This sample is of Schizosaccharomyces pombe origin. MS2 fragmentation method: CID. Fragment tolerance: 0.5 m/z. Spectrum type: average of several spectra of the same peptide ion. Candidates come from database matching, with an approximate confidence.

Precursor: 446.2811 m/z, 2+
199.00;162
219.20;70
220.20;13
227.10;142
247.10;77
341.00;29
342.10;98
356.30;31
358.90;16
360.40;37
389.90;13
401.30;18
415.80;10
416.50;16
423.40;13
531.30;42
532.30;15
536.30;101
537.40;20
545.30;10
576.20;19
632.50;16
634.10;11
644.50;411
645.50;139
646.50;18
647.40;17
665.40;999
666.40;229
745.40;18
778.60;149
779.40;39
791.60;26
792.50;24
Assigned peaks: 536.30 [y4], 665.40 [y5], 778.60 [y6], 227.10 [b2], 356.30 [b3], 745.40 [b6], 537.40 [y4 13C], 666.40 [y5 13C], 779.40 [y6 13C]
Best hit: ILELYLK
Match probability: 80%
Alternatives: LLEYLLK (15%)
The fragments do not clearly separate these candidates.